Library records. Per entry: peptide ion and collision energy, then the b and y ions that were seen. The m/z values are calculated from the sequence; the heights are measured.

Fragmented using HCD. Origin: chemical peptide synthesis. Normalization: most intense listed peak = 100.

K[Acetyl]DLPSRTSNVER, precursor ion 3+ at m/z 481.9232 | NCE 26
175.1190; 4 (y1+) | 286.1397; 26 (b2+) | 370.2085; 2 (b6++) | 399.2238; 16 (b3+) | 464.2484; 2 (b8++)
474.7465; 7 (y8++) | 517.2729; 2 (y4+) | 523.2729; 100 (y9++) | 579.8149; 58 (y10++) | 604.3049; 2 (y5+)
637.3284; 48 (y11++) | 705.3526; 2 (y6+)

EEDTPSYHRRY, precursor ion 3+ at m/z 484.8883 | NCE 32
182.0812; 2 (y1+) | 259.0925; 2 (b2+) | 316.1748; 2 (y4++) | 338.1823; 1 (y2+) | 397.7065; 4 (y5++)
441.2225; 13 (y6++) | 489.7488; 100 (y7++) | 540.2727; 35 (y8++) | 597.7861; 37 (y9++) | 662.3074; 6 (y10++)

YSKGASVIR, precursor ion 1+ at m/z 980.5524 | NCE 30
175.1190; 100 (y1+) | 288.2030; 12 (y2+) | 387.2714; 8 (y3+) | 436.2191; 9 (b4+) | 474.3035; 7 (y4+)
507.2562; 23 (b5+) | 594.2882; 17 (b6+) | 602.3621; 11 (y6+) | 693.3566; 34 (b7+) | 730.4570; 10 (y7+)
806.4407; 34 (b8+)

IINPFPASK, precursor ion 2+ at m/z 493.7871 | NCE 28
147.1128; 4 (y1+) | 227.1754; 45 (b2+) | 234.1448; 4 (y2+) | 323.6816; 13 (y6++) | 341.2183; 15 (b3+)
380.7030; 12 (y7++) | 402.2347; 60 (y4+) | 549.3031; 13 (y5+) | 646.3559; 81 (y6+) | 760.3988; 100 (y7+)
873.4828; 12 (y8+)

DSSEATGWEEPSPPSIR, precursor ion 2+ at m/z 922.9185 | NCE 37
175.1190; 17 (y1+) | 203.0663; 6 (b2+) | 288.2030; 4 (y2+) | 290.0983; 1 (b3+) | 375.2350; 2 (y3+)
419.1409; 4 (b4+) | 472.2878; 7 (y4+) | 490.1780; 2 (b5+) | 569.3406; 35 (y5+) | 591.2256; 1 (b6+)
648.2471; 2 (b7+) | 656.3726; 6 (y6+) | 753.4254; 100 (y7+) | 882.4680; 26 (y8+) | 963.3690; 2 (b9+)
1011.5106; 33 (y9+) | 1197.5898; 16 (y10+) | 1254.6113; 35 (y11+) | 1355.6591; 19 (y12+) | 1426.6962; 8 (y13+)

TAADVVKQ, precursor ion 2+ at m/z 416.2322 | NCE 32
147.0764; 26 (y1+) | 173.0921; 100 (b2+) | 244.1292; 10 (b3+) | 275.1714; 91 (y2+) | 359.1561; 10 (b4+)
374.2398; 29 (y3+) | 458.2245; 5 (b5+) | 473.3082; 16 (y4+) | 588.3351; 24 (y5+) | 659.3723; 41 (y6+)
730.4094; 10 (y7+)

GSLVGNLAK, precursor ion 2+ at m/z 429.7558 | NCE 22
145.0608; 7 (b2+) | 147.1128; 3 (y1+) | 218.1499; 4 (y2+) | 258.1448; 26 (b3+) | 301.1870; 2 (y6++)
331.2340; 1 (y3+) | 357.2133; 10 (b4+) | 357.7291; 28 (y7++) | 401.2451; 2 (y8++) | 445.2769; 3 (y4+)
502.2984; 100 (y5+) | 601.3668; 81 (y6+) | 714.4509; 18 (y7+)

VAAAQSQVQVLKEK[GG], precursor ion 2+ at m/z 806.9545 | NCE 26
171.1128; 19 (b2+) | 242.1499; 43 (b3+) | 261.1557; 39 (y1+) | 313.1870; 27 (b4+) | 390.1983; 35 (y2+)
441.2456; 26 (b5+) | 518.2933; 100 (y3+) | 528.2776; 9 (b6+) | 586.8353; 3 (y9++) | 631.3774; 72 (y4+)
650.8646; 12 (y10++) | 656.3362; 27 (b7+) | 676.8802; 3 (b13++) | 686.3832; 29 (y11++) | 721.9017; 48 (y12++)
730.4457; 39 (y5+) | 755.4046; 36 (b8+) | 757.4203; 16 (y13++) | 858.5043; 65 (y6+) | 883.4632; 21 (b9+)
957.5728; 60 (y7+) | 982.5316; 35 (b10+) | 1085.6313; 32 (y8+) | 1095.6157; 24 (b11+) | 1172.6633; 95 (y9+)
1223.7107; 6 (b12+) | 1300.7219; 35 (y10+) | 1352.7533; 23 (b13+) | 1371.7590; 13 (y11+) | 1442.7961; 8 (y12+)

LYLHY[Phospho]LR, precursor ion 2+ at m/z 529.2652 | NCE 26
175.1190; 6 (y1+) | 277.1547; 57 (b2+) | 288.2030; 5 (y2+) | 334.6494; 43 (y4++) | 390.2387; 6 (b3+)
391.1915; 100 (y5++) | 442.2093; 1 (b6++) | 472.7231; 62 (y6++) | 527.2977; 7 (b4+) | 531.2327; 33 (y3+)
668.2916; 81 (y4+) | 770.3273; 4 (b5+) | 781.3757; 77 (y5+) | 883.4114; 2 (b6+) | 944.4390; 10 (y6+)

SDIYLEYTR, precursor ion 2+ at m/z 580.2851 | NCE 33
175.1190; 11 (y1+) | 203.0663; 20 (b2+) | 276.1666; 5 (y2+) | 316.1503; 30 (b3+) | 439.2299; 22 (y3+)
479.2137; 6 (b4+) | 568.2725; 48 (y4+) | 681.3566; 82 (y5+) | 844.4199; 100 (y6+) | 957.5040; 14 (y7+)
1072.5310; 2 (y8+)